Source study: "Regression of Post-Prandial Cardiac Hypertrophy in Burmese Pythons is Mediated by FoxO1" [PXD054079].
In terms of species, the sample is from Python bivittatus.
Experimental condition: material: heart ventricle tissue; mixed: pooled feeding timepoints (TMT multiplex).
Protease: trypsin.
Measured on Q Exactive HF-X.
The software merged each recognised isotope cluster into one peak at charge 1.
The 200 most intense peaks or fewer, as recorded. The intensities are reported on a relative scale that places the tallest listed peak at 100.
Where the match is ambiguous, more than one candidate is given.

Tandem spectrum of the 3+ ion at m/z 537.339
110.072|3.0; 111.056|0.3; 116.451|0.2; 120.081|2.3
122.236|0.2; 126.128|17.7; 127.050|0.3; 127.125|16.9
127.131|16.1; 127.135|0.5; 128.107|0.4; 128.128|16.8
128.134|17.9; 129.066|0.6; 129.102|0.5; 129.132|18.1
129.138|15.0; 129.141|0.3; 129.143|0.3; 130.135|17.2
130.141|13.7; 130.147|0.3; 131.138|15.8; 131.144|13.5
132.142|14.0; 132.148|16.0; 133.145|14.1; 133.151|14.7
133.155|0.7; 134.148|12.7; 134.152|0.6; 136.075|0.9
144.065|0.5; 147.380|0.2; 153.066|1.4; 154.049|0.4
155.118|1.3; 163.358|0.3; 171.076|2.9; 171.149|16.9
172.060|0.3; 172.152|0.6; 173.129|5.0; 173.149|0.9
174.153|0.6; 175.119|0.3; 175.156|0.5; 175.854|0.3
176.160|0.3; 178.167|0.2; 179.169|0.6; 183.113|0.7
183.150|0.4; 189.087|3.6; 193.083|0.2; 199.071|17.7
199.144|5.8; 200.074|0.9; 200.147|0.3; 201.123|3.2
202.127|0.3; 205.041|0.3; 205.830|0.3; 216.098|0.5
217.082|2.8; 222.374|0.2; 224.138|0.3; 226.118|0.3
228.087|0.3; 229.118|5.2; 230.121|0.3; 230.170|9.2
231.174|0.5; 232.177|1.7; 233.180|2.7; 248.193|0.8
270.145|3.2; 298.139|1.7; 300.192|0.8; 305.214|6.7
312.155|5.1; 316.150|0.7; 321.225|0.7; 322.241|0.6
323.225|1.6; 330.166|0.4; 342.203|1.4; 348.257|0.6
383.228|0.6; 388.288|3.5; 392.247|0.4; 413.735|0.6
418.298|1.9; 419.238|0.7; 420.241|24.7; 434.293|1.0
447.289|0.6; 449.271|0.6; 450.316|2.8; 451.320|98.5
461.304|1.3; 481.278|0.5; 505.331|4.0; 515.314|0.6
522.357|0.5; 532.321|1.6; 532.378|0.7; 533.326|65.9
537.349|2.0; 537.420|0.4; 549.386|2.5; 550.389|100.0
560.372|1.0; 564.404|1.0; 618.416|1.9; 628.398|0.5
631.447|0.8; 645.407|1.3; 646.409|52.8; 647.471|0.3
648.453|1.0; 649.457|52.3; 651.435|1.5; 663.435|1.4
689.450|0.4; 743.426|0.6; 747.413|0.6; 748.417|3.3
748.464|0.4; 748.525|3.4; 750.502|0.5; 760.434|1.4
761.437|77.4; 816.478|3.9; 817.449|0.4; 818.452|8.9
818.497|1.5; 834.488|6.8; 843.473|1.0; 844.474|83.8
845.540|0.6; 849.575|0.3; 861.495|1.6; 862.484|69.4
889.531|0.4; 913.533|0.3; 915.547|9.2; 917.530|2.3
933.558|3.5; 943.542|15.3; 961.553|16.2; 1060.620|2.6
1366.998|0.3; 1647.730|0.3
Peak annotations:
451.320 y1 +K(+304.21)
550.389 y2 +V
649.457 y3 +V
748.525 y4 +V
849.575 y5 +T
420.241 b1 +(+304.21)-D
533.326 b2 +I
646.409 b3 +L
761.437 b4 +D
862.484 b5 +T
961.553 b6 +V
1060.620 b7 +V
434.293 y1-NH3
532.378 y2-H2O
631.447 y3-H2O
515.314 b2-H2O
628.398 b3-H2O
743.426 b4-H2O
844.474 b5-H2O
943.542 b6-H2O
392.247 a1
505.331 a2
618.416 a3
834.488 a5
933.558 a6
171.149 int(VV-CO)
173.129 int(TV-CO)
183.113 int(TV-H2O)
189.087 int(DT-CO)
199.071 int(DT-H2O)
199.144 int(VV)
201.123 int(TV)
217.082 int(DT)
229.118 int(LD)
298.139 int(DTV-H2O)
300.192 int(TVV)
312.155 int(LDT-H2O)
316.150 int(DTV)
330.166 int(LDT)
342.203 int(ILD)
305.214 whole tag
126.128 reporter ion
127.125 reporter ion
127.131 reporter ion
127.135 reporter ion
128.128 reporter ion
128.134 reporter ion
129.132 reporter ion
129.138 reporter ion
129.141 reporter ion
129.143 reporter ion
130.135 reporter ion
130.141 reporter ion
130.147 reporter ion
131.138 reporter ion
131.144 reporter ion
132.142 reporter ion
132.148 reporter ion
133.145 reporter ion
133.151 reporter ion
133.155 reporter ion
134.148 reporter ion
134.152 reporter ion
172.152 int(VV-CO)+i
200.074 int(DT-H2O)+i
200.147 int(VV)+i
202.127 int(TV)+i
230.121 int(LD)+i
Shortlist:
  (+304.21)-DILDTVVVK(+304.21): high
Molecular formula: C61[13C]14H130N12[15N]4O21; Backbone bonds with an ion: 8 of 8; Protein: Glutathione S-transferase kappa 1 (GSTK1, A0A9F2WMG5); Organism: Python bivittatus; Precursor neutral mass: 1608.995 Da; Order not shown by the fragments: none